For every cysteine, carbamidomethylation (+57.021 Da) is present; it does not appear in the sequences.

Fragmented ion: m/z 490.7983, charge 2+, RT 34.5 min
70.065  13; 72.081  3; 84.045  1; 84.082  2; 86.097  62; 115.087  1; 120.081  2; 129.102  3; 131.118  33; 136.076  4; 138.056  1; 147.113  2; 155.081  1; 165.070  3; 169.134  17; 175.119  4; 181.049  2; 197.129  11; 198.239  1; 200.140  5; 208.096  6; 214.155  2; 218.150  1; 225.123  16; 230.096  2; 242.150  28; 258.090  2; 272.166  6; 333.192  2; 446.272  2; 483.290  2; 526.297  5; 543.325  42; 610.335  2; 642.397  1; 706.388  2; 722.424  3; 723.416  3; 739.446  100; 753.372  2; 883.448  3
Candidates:
1. QIPKPEIR, probability 0.80
Observed mass: 979.582 Da
Peak labels: 70.065 is immonium P | 84.045 is immonium E-H2O | 84.082 is immonium K-NH3 | 86.097 is immonium L/I | 175.119 is y1 | 214.155 is a2 | 225.123 is b2-NH3 | 242.150 is b2 | 642.397 is y5 | 722.424 is y6-NH3 | 739.446 is y6

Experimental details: organism=Sordaria macrospora. enzyme=trypsin.